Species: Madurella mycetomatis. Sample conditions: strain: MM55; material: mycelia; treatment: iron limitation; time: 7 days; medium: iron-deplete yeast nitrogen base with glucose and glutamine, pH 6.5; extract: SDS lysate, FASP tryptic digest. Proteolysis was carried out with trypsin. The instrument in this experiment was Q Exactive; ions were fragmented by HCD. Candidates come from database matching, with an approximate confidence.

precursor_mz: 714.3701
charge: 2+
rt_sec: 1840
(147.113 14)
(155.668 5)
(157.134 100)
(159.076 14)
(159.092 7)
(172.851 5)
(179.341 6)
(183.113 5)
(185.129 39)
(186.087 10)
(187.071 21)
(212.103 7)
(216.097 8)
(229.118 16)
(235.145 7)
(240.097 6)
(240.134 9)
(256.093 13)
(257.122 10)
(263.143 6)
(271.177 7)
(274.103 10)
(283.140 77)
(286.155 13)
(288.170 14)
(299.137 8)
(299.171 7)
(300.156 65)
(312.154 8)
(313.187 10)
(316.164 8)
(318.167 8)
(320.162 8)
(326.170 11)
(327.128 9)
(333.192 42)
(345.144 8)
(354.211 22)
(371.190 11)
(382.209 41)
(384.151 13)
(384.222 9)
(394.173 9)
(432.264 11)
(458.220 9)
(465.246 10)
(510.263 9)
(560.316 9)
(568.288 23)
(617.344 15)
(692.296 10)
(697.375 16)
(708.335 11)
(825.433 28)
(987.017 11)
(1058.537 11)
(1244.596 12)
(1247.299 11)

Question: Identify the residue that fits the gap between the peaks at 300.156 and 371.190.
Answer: A gap of 71.034 fits alanine (A), residue mass 71.037.

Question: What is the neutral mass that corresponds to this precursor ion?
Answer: It is 1426.726 Da, since (m/z − 1.00728) × 2 gives that value.

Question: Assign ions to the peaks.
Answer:
* 147.113 = y_1
* 333.192 = y_2
* 432.264 = y_3
* 560.316 = y_4
* 617.344 = y_5
* 185.129 = b_2
* 300.156 = b_3
* 371.190 = b_4
* 458.220 = b_5
* 316.164 = y_2-NH3
* 697.375 = y_6-NH3
* 825.433 = y_7-NH3
* 157.134 = a_2
* 159.076 = int AS
* 186.087 = int GQ
* 187.071 = int DA
* 216.097 = int SQ
* 229.118 = int ID
* 256.093 = int DAS-H2O
* 257.122 = int QQ
* 274.103 = int DAS
* 283.140 = int QPG
* 286.155 = int VW
* 382.209 = int PGQV
* 568.288 = int PGQVW
* 159.092 = imm(W)

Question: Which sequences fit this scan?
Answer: AIDASQQPGQVWK
ID confidence: 0.99